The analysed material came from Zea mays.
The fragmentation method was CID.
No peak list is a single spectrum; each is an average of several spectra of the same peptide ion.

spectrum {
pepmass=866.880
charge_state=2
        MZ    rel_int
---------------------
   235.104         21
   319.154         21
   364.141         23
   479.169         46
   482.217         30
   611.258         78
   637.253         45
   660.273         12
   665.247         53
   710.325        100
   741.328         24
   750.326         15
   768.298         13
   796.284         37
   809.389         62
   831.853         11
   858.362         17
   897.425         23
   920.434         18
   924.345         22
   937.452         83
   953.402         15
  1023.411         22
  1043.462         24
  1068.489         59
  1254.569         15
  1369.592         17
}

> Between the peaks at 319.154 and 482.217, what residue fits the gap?
The distance between the peaks is 163.063, which fits the residue mass of tyrosine (Y), 163.063.

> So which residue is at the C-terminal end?
Lysine (K)

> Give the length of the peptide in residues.
It has 14 residues.

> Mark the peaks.
  319.154 y3 +DGK
  482.217 y4 +Y
  611.258 y5 +E
  710.325 y6 +V
  809.389 y7 +V
  937.452 y8 +Q
  1068.489 y9 +M
  1254.569 y10 +W
  1369.592 y11 +D
  235.104 b2 +AY
  364.141 b3 +E
  479.169 b4 +D
  665.247 b5 +W
  796.284 b6 +M
  924.345 b7 +Q
  1023.411 b8 +V
  920.434 y8-NH3
  637.253 a5
  768.298 a6
  858.362 precursor-NH3++

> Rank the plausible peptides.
{"AYEDWMQVVEYDGK": "99%"}

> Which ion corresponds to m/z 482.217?
You are looking at y4 at m/z 482.217, which corresponds to the last 4 residues (YDGK), charge 1+.

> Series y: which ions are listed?
y3, y4, y5, y6, y7, y8, y9, y10 and y11.

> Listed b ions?
b2, b3, b4, b5, b6, b7 and b8.